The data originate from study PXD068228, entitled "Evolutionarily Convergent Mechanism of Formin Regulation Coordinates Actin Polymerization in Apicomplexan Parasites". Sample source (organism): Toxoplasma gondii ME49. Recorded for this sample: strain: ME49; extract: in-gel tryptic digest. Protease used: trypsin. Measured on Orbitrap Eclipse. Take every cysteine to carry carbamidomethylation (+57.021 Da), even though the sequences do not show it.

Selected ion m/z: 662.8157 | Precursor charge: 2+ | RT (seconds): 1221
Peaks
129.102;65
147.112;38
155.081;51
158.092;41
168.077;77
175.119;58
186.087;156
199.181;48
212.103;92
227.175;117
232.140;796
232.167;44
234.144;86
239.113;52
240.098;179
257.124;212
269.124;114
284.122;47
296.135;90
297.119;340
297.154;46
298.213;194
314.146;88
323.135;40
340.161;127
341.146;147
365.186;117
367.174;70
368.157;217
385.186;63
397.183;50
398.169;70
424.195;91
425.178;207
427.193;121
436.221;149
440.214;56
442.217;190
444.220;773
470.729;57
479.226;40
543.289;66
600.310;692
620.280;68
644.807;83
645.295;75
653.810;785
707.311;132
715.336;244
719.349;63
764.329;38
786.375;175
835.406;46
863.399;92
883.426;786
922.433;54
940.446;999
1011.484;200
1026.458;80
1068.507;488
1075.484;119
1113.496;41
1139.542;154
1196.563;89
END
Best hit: QGAGAGPADGVPDGR, probability 99%
Modifications: none
Elemental formula: C53H85N19O21
Mass error: +0.1 ppm
Explained intensity: 83%
Cleavages seen: 13 of 14
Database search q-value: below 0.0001
Protein match: RRM domain-containing protein (TGME49_206670, S8F8N1)
Taxon: Toxoplasma gondii
Residues whose order the peaks leave open: P12-D13
Explained peaks: y1 175.119; y2 232.140; y4 444.220; y5 543.289; y6 600.310; y7 715.336; y8 786.375; y9 883.426; y9(2+) 442.217; y10 940.446; y10(2+) 470.729; y11 1011.484; y12 1068.507; y13 1139.542; y14 1196.563; b2 186.087; b3 257.124; b4 314.146; b5 385.186; y4-NH3 427.193; y10-H2O 922.433; b2-H2O 168.077; b3-H2O 239.113; b3-NH3 240.098; b4-H2O 296.135; b4-NH3 297.119; b5-H2O 367.174; b5-NH3 368.157; b6-H2O 424.195; b6-NH3 425.178; b9-H2O 707.311; b10-H2O 764.329; b11-H2O 863.399; b13-H2O 1075.484; a2 158.092; p-H2O(2+) 653.810; internal GP 155.081; internal PAD 284.122; internal AGPA 297.154; internal GPAD 341.146; internal PADGV 440.214